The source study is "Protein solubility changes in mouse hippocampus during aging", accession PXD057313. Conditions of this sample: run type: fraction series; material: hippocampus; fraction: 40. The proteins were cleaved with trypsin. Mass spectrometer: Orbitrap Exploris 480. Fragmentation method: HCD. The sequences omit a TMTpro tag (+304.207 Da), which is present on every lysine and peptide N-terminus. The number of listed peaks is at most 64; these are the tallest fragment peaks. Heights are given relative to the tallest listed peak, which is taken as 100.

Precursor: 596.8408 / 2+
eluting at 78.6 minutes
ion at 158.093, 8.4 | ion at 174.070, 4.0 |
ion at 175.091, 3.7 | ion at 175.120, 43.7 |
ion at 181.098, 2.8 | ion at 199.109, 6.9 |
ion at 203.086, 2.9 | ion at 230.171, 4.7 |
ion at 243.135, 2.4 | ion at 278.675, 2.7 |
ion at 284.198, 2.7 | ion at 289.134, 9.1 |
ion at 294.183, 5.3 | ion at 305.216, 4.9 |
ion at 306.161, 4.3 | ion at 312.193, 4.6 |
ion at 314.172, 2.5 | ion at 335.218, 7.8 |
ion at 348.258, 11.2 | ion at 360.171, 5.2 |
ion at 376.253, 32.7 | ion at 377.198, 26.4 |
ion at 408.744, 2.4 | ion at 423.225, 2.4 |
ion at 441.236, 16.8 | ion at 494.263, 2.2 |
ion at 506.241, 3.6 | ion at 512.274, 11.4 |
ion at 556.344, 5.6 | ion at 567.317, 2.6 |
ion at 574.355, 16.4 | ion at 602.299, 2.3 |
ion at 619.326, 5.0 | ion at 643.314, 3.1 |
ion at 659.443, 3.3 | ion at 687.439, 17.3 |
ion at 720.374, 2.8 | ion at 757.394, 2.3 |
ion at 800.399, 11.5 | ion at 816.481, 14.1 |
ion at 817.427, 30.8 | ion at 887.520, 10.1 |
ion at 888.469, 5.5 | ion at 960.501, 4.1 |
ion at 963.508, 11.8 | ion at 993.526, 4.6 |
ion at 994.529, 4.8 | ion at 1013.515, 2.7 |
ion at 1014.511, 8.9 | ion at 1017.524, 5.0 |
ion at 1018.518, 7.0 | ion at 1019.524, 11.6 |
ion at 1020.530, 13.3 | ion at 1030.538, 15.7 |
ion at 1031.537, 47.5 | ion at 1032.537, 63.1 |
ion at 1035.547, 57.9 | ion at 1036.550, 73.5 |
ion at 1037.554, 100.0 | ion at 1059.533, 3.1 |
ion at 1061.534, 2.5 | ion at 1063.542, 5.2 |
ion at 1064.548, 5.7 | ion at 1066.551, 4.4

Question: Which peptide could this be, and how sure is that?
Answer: APTLEAMR (0.99)

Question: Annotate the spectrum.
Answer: 158.09 y1-NH3 | 175.12 y1 | 289.13 y2-NH3 | 294.18 int PTL-H2O | 305.22 tag ion | 306.16 y2 | 312.19 int PTL | 314.17 int LEA | 348.26 a1 | 360.17 y3-NH3 | 376.25 b1 | 377.20 y3 | 441.24 int PTLE | 506.24 y4 | 512.27 int PTLEA | 556.34 b3-H2O | 574.36 b3 | 602.30 y5-NH3 | 619.33 y5 | 643.31 int PTLEAM | 659.44 a4 | 687.44 b4 | 720.37 y6 | 800.40 y7-NH3 | 816.48 b5 | 817.43 y7 | 887.52 b6